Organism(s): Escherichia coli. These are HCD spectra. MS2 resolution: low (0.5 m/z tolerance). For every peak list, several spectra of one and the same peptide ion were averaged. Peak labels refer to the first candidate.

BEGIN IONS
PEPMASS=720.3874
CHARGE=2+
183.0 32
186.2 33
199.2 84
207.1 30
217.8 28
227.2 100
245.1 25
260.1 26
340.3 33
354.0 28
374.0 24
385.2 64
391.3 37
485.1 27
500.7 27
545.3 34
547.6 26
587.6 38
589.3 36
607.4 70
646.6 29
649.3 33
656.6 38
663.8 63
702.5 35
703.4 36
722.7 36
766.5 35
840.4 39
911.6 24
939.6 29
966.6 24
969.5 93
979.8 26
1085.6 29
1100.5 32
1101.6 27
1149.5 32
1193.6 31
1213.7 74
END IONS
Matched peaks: 545.3 (y7) | 840.4 (y10 +GHT) | 969.5 (y11 +E) | 485.1 (y11(2+)) | 1100.5 (y12 +M) | 1213.7 (y13 +L) | 607.4 (y13(2+)) | 663.8 (y14(2+) +I) | 227.2 (b2 +II) | 340.3 (b3 +L) | 186.2 (y2-H2O) | 199.2 (a2) | 1101.6 (y12 M+1)
Ranking:
1. IILMEGHTGAAAAGK 0.99
Mods: none | Share of listed intensity explained: 45% | Backbone bonds with an ion: 6 of 14 | Source protein: Flagellar biosynthesis protein FlhA (flhA, P76298) | Residues: 95-109 | Stretches of unproven order: G6-T8, G9-K15